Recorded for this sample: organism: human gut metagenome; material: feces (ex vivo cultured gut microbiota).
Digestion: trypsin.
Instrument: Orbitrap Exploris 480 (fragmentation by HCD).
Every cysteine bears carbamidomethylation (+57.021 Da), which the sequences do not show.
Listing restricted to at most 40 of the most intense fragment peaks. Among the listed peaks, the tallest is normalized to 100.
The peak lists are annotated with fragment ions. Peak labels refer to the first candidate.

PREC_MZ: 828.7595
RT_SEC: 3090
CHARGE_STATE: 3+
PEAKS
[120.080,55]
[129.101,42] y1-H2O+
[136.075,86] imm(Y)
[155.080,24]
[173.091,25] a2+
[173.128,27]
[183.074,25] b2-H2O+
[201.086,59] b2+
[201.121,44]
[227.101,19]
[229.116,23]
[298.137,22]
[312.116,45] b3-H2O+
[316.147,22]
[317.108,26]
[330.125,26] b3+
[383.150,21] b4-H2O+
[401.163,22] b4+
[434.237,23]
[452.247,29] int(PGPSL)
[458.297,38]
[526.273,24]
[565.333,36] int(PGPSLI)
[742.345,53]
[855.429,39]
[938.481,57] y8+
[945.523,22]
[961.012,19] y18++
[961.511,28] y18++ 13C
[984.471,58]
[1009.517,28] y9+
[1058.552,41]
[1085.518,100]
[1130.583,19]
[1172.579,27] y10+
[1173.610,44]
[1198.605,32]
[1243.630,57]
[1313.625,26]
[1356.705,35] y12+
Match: EAEAYPGPSLIIAYAPCINHGLK (about even, 45%); EAEAYPGPSLIIAYAPCINHGIK (about even, 45%)
These differ only by I and L, which have the same mass.
Observed mass: 2483.257 Da